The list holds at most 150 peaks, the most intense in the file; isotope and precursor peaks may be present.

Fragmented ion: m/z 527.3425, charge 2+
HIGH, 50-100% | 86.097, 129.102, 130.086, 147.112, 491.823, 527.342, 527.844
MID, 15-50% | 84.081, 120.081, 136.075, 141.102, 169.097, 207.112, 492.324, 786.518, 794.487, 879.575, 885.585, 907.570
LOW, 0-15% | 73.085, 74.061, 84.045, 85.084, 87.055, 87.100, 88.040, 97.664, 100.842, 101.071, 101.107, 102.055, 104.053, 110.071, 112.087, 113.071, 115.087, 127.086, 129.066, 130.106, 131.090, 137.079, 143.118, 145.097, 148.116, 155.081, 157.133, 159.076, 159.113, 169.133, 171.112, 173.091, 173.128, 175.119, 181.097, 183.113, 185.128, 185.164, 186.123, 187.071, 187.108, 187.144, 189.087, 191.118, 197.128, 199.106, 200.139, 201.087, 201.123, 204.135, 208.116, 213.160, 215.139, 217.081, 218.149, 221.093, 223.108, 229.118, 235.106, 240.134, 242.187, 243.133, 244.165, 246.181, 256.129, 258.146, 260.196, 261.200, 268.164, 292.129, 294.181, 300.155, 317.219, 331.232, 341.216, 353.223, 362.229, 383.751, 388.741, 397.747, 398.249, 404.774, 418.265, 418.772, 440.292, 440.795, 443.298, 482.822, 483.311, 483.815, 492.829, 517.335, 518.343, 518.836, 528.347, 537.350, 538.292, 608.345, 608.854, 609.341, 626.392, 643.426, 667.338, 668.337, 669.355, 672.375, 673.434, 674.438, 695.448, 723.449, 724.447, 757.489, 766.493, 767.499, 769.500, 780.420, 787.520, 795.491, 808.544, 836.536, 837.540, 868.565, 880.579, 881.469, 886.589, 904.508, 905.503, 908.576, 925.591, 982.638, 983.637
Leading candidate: APVIRVSALK
Probability: 0.99
Competing matches: none close
Mods: none
Elemental formula: C48H88N14O12
Share of listed intensity explained: 74%
Backbone bonds with an ion: 9 of 9
Neutral mass: 1052.670 Da
Order not shown by the fragments: none
Fragment matches:
| m/z | ion |
|---|---|
| 84.081 | immonium K-17 |
| 85.084 | immonium K-17 isotope |
| 86.097 | immonium L/I |
| 87.100 | immonium L/I isotope |
| 101.107 | immonium K |
| 112.087 | immonium R-17 |
| 129.102 | y1-18 |
| 130.086 | y1-17 |
| 130.106 | y1-18 isotope |
| 131.090 | y1-17 isotope |
| 141.102 | a2 |
| 147.112 | y1 |
| 148.116 | y1 isotope |
| 157.133 | internal-AL-28 |
| 159.076 | internal-SA |
| 159.113 | internal-VS-28 |
| 169.097 | b2 |
| 169.133 | internal-PV-28 |
| 185.128 | internal-AL |
| 185.164 | internal-VI-28 |
| 187.108 | internal-VS |
| 197.128 | internal-PV |
| 213.160 | internal-VI |
| 240.134 | internal-VSA-18 |
| 242.187 | y2-18 |
| 258.146 | internal-VSA |
| 260.196 | y2 |
| 261.200 | y2 isotope |
| 268.164 | b3 |
| 331.232 | y3 |
| 353.223 | b7-18^2 |
| 362.229 | b7^2 |
| 388.741 | b8-18^2 |
| 397.747 | b8^2 |
| 398.249 | b8^2 isotope |
| 418.265 | y4 |
| 443.298 | y8^2 |
| 482.822 | y9-18^2 |
| 483.311 | y9-17^2 |
| 483.815 | y9-17^2 isotope |
| 491.823 | y9^2 |
| 492.324 | y9^2 isotope |
| 492.829 | y9^2 2nd isotope |
| 517.335 | y5 |
| 527.342 | prec^2 |
| 527.844 | prec^2 isotope |
| 528.347 | prec^2 2nd isotope |
| 537.350 | b5 |
| 673.434 | y6 |
| 674.438 | y6 isotope |
| 723.449 | b7 |
| 724.447 | b7 isotope |
| 766.493 | a8 |
| 767.499 | a8 isotope |
| 786.518 | y7 |
| 787.520 | y7 isotope |
| 794.487 | b8 |
| 795.491 | b8 isotope |
| 868.565 | y8-17 |
| 879.575 | a9 |
| 880.579 | a9 isotope |
| 885.585 | y8 |
| 886.589 | y8 isotope |
| 907.570 | b9 |
| 908.576 | b9 isotope |
| 982.638 | y9 |
| 983.637 | y9 isotope |

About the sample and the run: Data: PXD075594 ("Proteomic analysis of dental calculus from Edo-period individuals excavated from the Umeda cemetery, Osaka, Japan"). Experimental condition: organism: Homo sapiens; material: dental calculus (archaeological). Proteolysis was carried out with trypsin. These are HCD spectra acquired on Q Exactive Plus.